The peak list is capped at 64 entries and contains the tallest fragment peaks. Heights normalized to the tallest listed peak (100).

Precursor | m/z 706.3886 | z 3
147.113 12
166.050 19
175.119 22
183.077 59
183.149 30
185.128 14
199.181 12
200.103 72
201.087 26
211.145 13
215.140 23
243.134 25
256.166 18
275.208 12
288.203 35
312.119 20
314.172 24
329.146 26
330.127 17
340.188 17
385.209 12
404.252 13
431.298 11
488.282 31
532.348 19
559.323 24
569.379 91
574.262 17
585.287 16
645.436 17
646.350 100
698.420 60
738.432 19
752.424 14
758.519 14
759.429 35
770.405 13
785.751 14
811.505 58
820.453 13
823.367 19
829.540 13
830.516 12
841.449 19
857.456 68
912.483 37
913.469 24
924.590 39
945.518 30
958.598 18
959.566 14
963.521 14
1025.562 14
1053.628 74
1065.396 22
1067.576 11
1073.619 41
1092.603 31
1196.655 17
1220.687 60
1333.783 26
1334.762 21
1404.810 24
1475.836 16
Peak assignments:
| m/z | ion |
|---|---|
| 147.113 | y1 +K |
| 275.208 | y2 +K |
| 431.298 | y4 +GV |
| 532.348 | y5 +T |
| 645.436 | y6 +L |
| 758.519 | y7 +L |
| 829.540 | y8 +A |
| 958.598 | y9 +E |
| 1073.619 | y10 +D |
| 1220.687 | y11 +F |
| 1333.783 | y12 +L |
| 1404.810 | y13 +A |
| 1475.836 | y14 +A |
| 738.432 | y14++ |
| 200.103 | b2 +AQ |
| 329.146 | b3 +E |
| 183.077 | b2-NH3 |
| 312.119 | b3-NH3 |
| 256.166 | LAA internal |
| 314.172 | AEL internal |
| 385.209 | AELA internal |
Peptide call: AQEAELAALFDEALLTGVKK
P(correct): 0.99
Chemical formula: C95H157N23O31; Calculated monoisotopic mass: 2116.1416 Da; Precursor error: +1.1 ppm; Bonds covered: 15 of 19; Protein: ZC3H15/TMA46 family C-terminal domain-containing protein (Esi_0082_0053, D8LTJ1); Location: 72-91; Observed mass: 2116.144 Da

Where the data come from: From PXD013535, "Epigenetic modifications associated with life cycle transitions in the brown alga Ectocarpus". Organism(s): Ectocarpus siliculosus. Sample conditions: strain: Ec32; material: histones from isolated nuclei; extract: acid-extracted histones, SDS-PAGE gel band, protease digest. The proteins had been digested by trypsin. Instrument = Q Exactive HF-X; fragmentation = HCD.